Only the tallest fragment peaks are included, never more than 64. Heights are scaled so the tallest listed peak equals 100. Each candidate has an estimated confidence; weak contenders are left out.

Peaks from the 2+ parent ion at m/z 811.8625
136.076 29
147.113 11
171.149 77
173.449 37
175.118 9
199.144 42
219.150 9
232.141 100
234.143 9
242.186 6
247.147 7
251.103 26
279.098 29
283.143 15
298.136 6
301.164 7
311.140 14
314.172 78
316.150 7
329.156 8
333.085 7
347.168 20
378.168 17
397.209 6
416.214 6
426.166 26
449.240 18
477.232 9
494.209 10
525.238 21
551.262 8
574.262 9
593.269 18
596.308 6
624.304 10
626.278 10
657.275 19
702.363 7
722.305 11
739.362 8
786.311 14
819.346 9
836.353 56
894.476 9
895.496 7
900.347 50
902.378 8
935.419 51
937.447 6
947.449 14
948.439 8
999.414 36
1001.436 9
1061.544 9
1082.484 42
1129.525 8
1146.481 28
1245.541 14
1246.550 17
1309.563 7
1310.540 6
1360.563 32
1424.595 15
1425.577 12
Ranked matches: {"VVDYFVNEYM[+15.9949]N[+0.9840]GR": 0.99}
Modifications: oxidation on M10 and deamidation on N11 | Molecular formula: C72H103N17O24S | Theoretical neutral mass: 1621.7083 Da | Mass error: +1.3 ppm | Bond coverage: 11 of 12 | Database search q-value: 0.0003 | Protein match: tRNA-specific 2-thiouridylase MnmA 1 (mnmA1, Q8R5X3) | Neutral mass: 1621.710 Da | Residues whose order the peaks leave open: none
Annotated peaks: 232.141: y2, 314.172: b3, 171.149: a2, 836.353: y7-CH4SO, 935.419: y8-CH4SO, 900.347: y7, 199.144: b2, 999.414: y8, 136.076: imm(Y), 279.098: internal DY, 1146.481: y9, 426.166: internal DYF, 251.103: internal DY-CO, 525.238: internal VDYF, 347.168: y3, 657.275: y5, 449.240: a4, 593.269: y5-CH4SO, 378.168: internal VDY, 283.143: internal YF-CO, 1424.595: y11, 786.311: y6, 311.140: internal YF, 494.209: y4, 624.304: b5, 219.150: internal FV-CO, 175.118: y1, 477.232: b4, 948.439: b8-H2O, 1129.525: b9, 329.156: y3-H2O, 1309.563: y10, 247.147: internal FV, 596.308: a5

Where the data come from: Organism of origin: Fusobacterium nucleatum subsp. nucleatum ATCC 23726. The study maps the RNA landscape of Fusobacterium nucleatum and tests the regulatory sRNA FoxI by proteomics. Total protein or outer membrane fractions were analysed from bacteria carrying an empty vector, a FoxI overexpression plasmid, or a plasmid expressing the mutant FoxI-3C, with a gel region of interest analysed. Recorded for this sample: strain: ATCC 23726. The sample was digested using trypsin. Fragmentation by HCD; spectra measured on Orbitrap Fusion.